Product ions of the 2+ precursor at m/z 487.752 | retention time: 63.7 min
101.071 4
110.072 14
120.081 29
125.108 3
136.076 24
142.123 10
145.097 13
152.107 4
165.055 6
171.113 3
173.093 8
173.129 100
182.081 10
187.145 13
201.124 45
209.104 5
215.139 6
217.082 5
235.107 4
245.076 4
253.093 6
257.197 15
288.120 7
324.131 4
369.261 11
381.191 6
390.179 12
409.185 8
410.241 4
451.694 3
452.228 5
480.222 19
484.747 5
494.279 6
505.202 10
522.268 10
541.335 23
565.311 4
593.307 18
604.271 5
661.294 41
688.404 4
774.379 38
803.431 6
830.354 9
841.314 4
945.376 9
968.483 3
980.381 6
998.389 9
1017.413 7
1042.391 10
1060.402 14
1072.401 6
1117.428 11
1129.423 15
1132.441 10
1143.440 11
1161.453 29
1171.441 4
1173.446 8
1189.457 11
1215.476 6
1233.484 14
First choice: SLLGVDHAY
Reliability: near certain, 99%
Alternative assignments: n/a
Molecular formula: C44H67N11O14
Monoisotopic mass: 973.4869 Da
Cleavages seen: 6 of 8
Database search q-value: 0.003
Source protein: Chloride channel protein 2 (CLCN2, P51788)
Neutral mass: 973.489 Da
Residues the ladder does not order: S1-L2, H7-A8
Ion assignments:
101.071 4 unassigned
110.072 14 Imm-H
120.081 29 unassigned
125.108 3 unassigned
136.076 24 Imm-Y
142.123 10 unassigned
145.097 13 unassigned
152.107 4 unassigned
165.055 6 unassigned
171.113 3 unassigned
173.093 8 unassigned
173.129 100 a(2)
182.081 10 y(1)
187.145 13 unassigned
201.124 45 b(2)
209.104 5 unassigned
215.139 6 unassigned
217.082 5 unassigned
235.107 4 y(2)-H2O
245.076 4 unassigned
253.093 6 unassigned
257.197 15 unassigned
288.120 7 unassigned
324.131 4 internal DHA
369.261 11 unassigned
381.191 6 unassigned
390.179 12 y(3)
409.185 8 internal GVDH
410.241 4 unassigned
451.694 3 unassigned
452.228 5 unassigned
480.222 19 unassigned
484.747 5 unassigned
494.279 6 unassigned
505.202 10 y(4)
522.268 10 unassigned
541.335 23 unassigned
565.311 4 unassigned
593.307 18 unassigned
604.271 5 y(5)
661.294 41 y(6)
688.404 4 unassigned
774.379 38 y(7)
803.431 6 unassigned
830.354 9 unassigned
841.314 4 unassigned
945.376 9 unassigned
968.483 3 unassigned
980.381 6 unassigned
998.389 9 unassigned
1017.413 7 unassigned
1042.391 10 unassigned
1060.402 14 unassigned
1072.401 6 unassigned
1117.428 11 unassigned
1129.423 15 unassigned
1132.441 10 unassigned
1143.440 11 unassigned
1161.453 29 unassigned
1171.441 4 unassigned
1173.446 8 unassigned
1189.457 11 unassigned
1215.476 6 unassigned
1233.484 14 unassigned

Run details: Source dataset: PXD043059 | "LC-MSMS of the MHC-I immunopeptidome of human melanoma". Taxonomy: Homo sapiens. The sample: extract: MHC class I immunoprecipitated peptides. Data were acquired on peptides that had not been treated with a protease. Instrument = orbitrap.